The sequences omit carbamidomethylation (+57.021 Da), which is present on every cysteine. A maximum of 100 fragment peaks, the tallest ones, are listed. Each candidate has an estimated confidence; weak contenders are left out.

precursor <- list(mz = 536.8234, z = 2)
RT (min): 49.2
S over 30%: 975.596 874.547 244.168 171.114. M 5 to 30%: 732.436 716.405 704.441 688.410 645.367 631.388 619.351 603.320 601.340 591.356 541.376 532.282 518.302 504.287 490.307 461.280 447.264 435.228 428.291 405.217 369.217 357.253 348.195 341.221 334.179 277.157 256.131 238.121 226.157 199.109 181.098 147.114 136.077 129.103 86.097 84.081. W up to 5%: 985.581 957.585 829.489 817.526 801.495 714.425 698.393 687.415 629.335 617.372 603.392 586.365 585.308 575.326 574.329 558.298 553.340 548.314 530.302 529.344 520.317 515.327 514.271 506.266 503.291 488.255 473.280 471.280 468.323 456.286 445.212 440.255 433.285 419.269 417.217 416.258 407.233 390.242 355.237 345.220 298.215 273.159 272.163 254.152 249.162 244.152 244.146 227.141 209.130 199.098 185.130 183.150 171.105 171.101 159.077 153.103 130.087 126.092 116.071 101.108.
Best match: PTGLYIALPK [0.99]
Theoretical neutral mass: 1071.6328 Da
Matched intensity: 75%
Backbone bonds with an ion: 9 of 9
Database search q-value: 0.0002
Neutral mass: 1071.632 Da
Termini: one end was not made by the enzyme
Peak identities: imm K-NH3 = 84.081, imm L/I = 86.097, imm K = 101.108, y1-H2O+ = 129.103, y1-NH3+ = 130.087, imm Y = 136.077, y1+ = 147.114, internal TG = 159.077, a2+ = 171.114, b2-H2O+ = 181.098, internal IA = 185.130, b2+ = 199.109, y2-H2O+ = 226.157, y2-NH3+ = 227.141, b3-H2O+ = 238.121, y2+ = 244.168, internal LY-CO = 249.162, internal TGL-H2O = 254.152, b3+ = 256.131, internal TGL = 272.163, internal LY = 277.157, internal IAL = 298.215, internal GLY = 334.179, a4+ = 341.221, internal YIA = 348.195, y3+ = 357.253, b4+ = 369.217, internal LYI = 390.242, y4+ = 428.291, internal TGLY = 435.228, internal GLYI = 447.264, internal LYIA = 461.280, a5+ = 504.287, b5-H2O+ = 514.271, b5+ = 532.282, y5+ = 541.376, a6+ = 617.372, b6+ = 645.367, y6-NH3+ = 687.415, a7+ = 688.410, b7-H2O+ = 698.393, y6+ = 704.441, b7+ = 716.405, a8+ = 801.495, y7+ = 817.526, b8+ = 829.489, y8+ = 874.547, y9-H2O+ = 957.585, y9+ = 975.596

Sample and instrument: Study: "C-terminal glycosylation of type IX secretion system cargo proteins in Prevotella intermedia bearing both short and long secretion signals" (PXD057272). Sample origin: Prevotella intermedia ATCC 25611 = DSM 20706. Conditions of this sample: strain: ATCC 25611; medium: brain-heart infusion and tryptic soy broth with hemin, vitamin K and cysteine; time: 24 h growth. The proteins were cleaved with trypsin. The peptides were measured on Orbitrap Fusion Lumos.